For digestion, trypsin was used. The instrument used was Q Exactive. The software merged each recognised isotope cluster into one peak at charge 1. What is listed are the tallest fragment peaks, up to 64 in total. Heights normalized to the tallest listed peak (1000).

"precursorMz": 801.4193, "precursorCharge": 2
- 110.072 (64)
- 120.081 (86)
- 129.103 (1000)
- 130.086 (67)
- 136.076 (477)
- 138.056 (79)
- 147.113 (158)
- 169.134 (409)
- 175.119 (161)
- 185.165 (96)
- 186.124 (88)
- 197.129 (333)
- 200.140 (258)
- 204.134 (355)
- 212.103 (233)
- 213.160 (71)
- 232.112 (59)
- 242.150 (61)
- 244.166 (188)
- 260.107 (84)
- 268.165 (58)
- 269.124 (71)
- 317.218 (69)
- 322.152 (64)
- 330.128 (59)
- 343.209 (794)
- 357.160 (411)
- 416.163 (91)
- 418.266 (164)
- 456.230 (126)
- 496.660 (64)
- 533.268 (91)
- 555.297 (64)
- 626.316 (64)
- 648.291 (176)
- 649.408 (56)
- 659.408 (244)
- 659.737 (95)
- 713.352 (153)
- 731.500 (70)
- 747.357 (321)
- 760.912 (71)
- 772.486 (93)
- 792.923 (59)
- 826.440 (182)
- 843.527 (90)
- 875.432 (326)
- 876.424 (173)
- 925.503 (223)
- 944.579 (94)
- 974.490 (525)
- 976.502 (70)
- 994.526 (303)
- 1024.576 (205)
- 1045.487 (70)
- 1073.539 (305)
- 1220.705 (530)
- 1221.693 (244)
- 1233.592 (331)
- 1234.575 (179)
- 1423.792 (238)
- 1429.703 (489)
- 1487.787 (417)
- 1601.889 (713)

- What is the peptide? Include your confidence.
  #1 NPGM(ox)QNTAILQTLGK | 99%

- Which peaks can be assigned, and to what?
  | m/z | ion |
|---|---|
| 129.10 | y1-H2O |
| 130.09 | y1-NH3 |
| 147.11 | y1 |
| 186.12 | y2-H2O |
| 204.13 | y2 |
| 212.10 | b2 |
| 269.12 | b3 |
| 317.22 | y3 |
| 416.16 | b4 |
| 418.27 | y4 |
| 659.41 | y6 |
| 772.49 | y7 |
| 843.53 | y8 |
| 944.58 | y9 |
| 1423.79 | y14-CH4SO |
| 1487.79 | y14 |

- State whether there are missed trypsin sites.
  There are none.

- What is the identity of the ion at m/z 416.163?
  m/z 416.163 represents b4, namely the first 4 residues (NPGM), charge 1+.

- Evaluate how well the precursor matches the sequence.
  The theoretical value, m/z 801.4194, yields a relative error of -0.2 ppm.